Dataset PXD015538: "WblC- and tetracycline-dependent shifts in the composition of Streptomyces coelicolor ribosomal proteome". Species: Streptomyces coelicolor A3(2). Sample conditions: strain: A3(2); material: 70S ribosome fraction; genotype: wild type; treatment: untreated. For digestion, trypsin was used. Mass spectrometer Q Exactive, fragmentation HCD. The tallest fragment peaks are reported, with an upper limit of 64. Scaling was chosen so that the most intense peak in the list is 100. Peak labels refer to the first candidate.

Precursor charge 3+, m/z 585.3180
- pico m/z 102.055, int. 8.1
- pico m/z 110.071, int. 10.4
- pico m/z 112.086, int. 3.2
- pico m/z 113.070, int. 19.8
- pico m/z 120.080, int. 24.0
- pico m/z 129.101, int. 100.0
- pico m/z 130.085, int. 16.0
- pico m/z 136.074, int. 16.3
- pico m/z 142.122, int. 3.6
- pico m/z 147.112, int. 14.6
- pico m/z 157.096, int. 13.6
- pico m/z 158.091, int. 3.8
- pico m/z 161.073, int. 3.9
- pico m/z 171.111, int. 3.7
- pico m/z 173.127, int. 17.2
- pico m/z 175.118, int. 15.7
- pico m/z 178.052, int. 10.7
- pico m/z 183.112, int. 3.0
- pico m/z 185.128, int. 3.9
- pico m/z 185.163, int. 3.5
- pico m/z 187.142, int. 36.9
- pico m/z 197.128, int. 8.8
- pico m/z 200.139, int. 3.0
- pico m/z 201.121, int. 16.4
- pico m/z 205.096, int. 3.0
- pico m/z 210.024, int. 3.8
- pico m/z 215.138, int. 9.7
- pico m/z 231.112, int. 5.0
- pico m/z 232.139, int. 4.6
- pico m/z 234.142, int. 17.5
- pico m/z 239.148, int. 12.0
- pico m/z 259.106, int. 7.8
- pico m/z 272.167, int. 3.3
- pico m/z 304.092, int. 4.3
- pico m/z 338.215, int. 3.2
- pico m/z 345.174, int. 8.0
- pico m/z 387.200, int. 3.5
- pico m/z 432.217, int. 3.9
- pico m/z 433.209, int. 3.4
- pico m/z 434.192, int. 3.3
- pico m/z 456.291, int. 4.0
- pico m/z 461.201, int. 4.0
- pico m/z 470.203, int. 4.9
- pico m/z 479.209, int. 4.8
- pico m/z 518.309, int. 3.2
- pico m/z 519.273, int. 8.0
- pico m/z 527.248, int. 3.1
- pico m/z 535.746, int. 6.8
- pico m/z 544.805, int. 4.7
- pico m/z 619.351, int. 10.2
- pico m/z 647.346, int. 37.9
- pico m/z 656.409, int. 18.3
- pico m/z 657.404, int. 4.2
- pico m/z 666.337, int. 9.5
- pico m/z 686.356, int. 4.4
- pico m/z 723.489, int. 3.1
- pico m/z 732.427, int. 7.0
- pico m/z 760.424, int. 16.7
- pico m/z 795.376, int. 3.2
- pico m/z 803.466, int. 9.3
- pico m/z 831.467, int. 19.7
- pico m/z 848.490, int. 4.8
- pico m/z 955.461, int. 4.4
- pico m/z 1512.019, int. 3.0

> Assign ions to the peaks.
y1 +K 147.112, y2 +S 234.142, y5 +GVE 519.273, y6 +F 666.337, y7 +E 795.376, b4 518.309, b5 +E 647.346, b6 +L 760.424, b7 +A 831.467, b9++ +KE 544.805, y1-H2O 129.101, y1-NH3 130.085, y3-H2O 345.174, b2-NH3 239.148, b2-NH3++ 120.080, b3-NH3 338.215, a5 619.351, a7 803.466, E immonium 102.055, R-NH3 immonium 112.086, Y immonium 136.074

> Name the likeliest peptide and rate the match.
{"VRVYELAKEFGVESK": 0.99}